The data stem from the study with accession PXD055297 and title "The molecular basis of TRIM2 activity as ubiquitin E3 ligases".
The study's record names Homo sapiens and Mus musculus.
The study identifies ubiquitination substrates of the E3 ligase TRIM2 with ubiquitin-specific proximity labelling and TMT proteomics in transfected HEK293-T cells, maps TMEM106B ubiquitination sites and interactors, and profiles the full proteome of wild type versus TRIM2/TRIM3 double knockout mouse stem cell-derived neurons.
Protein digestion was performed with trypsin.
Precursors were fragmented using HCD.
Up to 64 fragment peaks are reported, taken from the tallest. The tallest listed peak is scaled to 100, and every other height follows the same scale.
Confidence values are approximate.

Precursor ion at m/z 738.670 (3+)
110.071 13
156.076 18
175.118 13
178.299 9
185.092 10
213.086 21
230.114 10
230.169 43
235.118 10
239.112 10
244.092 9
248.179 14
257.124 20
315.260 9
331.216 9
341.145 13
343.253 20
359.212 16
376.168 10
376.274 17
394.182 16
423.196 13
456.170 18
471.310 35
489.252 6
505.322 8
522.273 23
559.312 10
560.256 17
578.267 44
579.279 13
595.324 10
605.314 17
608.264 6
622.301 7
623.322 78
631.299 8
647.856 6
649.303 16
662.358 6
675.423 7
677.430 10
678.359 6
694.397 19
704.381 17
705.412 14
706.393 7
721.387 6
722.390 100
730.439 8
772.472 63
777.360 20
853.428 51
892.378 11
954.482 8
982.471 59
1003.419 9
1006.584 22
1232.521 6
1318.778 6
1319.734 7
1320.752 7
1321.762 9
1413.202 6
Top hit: (tmt)-EYTVMEPDQDGAAPSHTH
How sure: very strong
Calculated mass: 2212.9898 Da
Intensity explained: 65%
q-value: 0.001
Measured neutral mass: 2212.988 Da
Peptide ends: one end was not made by the enzyme
Fragment ions:
m/z 110.071: imm(H)
m/z 156.076: y1
m/z 185.092: internal-PS
m/z 213.086: internal-PD
m/z 230.169: whole tag
m/z 239.112: y2-H2O
m/z 244.092: internal-DQ
m/z 257.124: y2
m/z 331.216: a1
m/z 341.145: internal-PDQ
m/z 359.212: b1
m/z 376.168: y3-H2O
m/z 394.182: y3
m/z 423.196: internal-PSHT
m/z 456.170: internal-PDQD
m/z 522.273: b2
m/z 560.256: y5-H2O
m/z 578.267: y5
m/z 595.324: a3
m/z 605.314: b3-H2O
m/z 623.322: b3
m/z 649.303: y6
m/z 694.397: a4
m/z 704.381: b4-H2O
m/z 722.390: b4
m/z 777.360: y8
m/z 853.428: b5
m/z 954.482: a6
m/z 982.471: b6
m/z 1003.419: y10-NH3
m/z 1232.521: y12